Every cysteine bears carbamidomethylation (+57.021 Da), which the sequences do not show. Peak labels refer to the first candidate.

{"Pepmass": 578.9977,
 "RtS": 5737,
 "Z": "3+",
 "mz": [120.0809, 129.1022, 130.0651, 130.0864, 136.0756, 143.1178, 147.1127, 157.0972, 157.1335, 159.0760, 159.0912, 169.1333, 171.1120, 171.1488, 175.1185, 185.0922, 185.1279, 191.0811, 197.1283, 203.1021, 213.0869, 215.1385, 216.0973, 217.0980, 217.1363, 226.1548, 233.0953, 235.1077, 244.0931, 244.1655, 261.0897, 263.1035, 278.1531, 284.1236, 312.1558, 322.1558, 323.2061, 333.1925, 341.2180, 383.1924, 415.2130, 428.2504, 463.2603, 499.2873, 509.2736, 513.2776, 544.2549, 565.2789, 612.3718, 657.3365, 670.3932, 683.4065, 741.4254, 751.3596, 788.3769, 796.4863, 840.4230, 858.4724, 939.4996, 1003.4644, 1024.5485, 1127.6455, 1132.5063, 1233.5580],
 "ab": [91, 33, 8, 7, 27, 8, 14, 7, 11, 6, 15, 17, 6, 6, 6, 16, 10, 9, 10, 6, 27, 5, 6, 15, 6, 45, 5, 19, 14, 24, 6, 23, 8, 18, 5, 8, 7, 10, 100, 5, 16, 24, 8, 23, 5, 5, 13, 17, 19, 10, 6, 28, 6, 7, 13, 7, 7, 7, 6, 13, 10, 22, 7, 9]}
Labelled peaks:
147.1127	y1
244.1655	y2
341.2180	y3
171.1120	y3^2
428.2504	y4
499.2873	y5
612.3718	y6
683.4065	y7
796.4863	y8
1127.6455	y11
197.1283	b2
312.1558	b3
383.1924	b4
939.4996	b9
129.1022	y1-H2O
130.0864	y1-NH3
226.1548	y2-H2O
323.2061	y3-H2O
169.1333	a2
157.0972	int. PS-CO
157.1335	int. LA-CO
159.0760	int. AS
185.0922	int. PS
185.1279	int. LA
213.0869	int. PD
217.0980	int. SF-H2O
235.1077	int. SF
284.1236	int. PDA
509.2736	int. PDAPK
670.3932	int. PKPSFL
120.0809	F immonium
Rank 1: VPDAPKPSFLAIASPPK
Est. probability: 0.99
Modified residues: none
Monoisotopic mass: 1733.9716 Da
Bond coverage: 12 of 16
Source protein: FAD-binding FR-type domain-containing protein (LOC100796877, I1LEP0)
Residues: 101-117
Species: Glycine max
Observed mass: 1733.971 Da
Residues the ladder does not order: V1-P2, P5-K6, P7-F9
Probably co-isolated: FDAGLTESQMIEHMK, charge 3, m/z 579.60; its peaks: b2 263.1035, y2 278.1531, y3 415.2130, y4 544.2549, y5 657.3365, y6 788.3769, y8 1003.4644, y9 1132.5063, y10 1233.5580

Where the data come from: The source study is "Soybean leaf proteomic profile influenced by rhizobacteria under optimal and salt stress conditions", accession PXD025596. The biological material was derived from Glycine max. Conditions of this sample: material: leaf; setting: growth chamber, vermiculite; time: 28 days after planting. Protein cleavage by trypsin. The mass spectrometer was Q Exactive HF.